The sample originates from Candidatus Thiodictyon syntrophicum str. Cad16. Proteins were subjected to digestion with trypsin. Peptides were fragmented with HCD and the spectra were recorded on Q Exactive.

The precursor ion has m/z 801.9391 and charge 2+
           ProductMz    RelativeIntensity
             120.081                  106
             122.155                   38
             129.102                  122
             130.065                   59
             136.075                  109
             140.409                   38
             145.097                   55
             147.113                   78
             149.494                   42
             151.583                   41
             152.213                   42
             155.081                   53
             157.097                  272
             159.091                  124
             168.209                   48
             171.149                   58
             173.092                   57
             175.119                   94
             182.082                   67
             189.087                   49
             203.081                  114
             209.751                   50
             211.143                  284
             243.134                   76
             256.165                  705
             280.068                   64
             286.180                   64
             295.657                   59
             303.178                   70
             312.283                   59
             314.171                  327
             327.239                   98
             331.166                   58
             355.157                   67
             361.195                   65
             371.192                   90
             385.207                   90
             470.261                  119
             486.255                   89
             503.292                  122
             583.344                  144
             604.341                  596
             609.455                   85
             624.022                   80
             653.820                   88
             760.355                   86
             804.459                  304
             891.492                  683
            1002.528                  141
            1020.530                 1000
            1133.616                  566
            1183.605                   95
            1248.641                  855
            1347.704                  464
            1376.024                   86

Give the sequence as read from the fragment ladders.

The precursor's neutral mass is 1601.864 Da, given m/z 801.9391 and charge 2+.

For the y series, read from the C-terminus and start from water plus a proton (19.018):
y1 175.119: +156.101 = R
y2 303.178: +128.059 = Q
y4 503.292: +200.114 = a gap that fits L/I + S, or T + V (order open)
y5 604.341: +101.049 = T
y7 804.459: +200.118 = a gap that fits L/I + S, or T + V (order open)
y8 891.492: +87.033 = S
y9 1020.530: +129.038 = E
y10 1133.616: +113.086 = L/I
y11 1248.641: +115.025 = D
y12 1347.704: +99.063 = V
Mass difference, last y ion to MH+: 255.17 = a gap that fits R + V (order open)

b ladder, starting at 1.007 for a proton, read from the N-terminus:
b? 157.097: +156.090 = a gap that fits R, or G + V (order open)
b? 256.165: +99.068 = V
b? 470.261: +214.096 = a gap that fits D + V (order open)
b? 583.344: +113.083 = L/I

What the steps support is [156.090]VVDLES[200.118]T[200.114]QR; they leave the rest open. Each L may be isoleucine.

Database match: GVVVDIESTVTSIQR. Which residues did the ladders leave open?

- GV: calculated 156.090, observed 156.090
- TV: calculated 200.116, observed 200.118
- SI: calculated 200.116, observed 200.114
The peptide's calculated mass is 1601.862 Da.

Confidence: 99%
Marked peaks: y1 = 175.119; y2 = 303.178; y4 = 503.292; y5 = 604.341; y7 = 804.459; y8 = 891.492; y9 = 1020.530; y10 = 1133.616; y11 = 1248.641; y12 = 1347.704; b2 = 157.097; b3 = 256.165; b5 = 470.261; b6 = 583.344; y9-H2O = 1002.528; a2 = 129.102; ST internal = 189.087; IE internal = 243.134; VVD internal = 314.171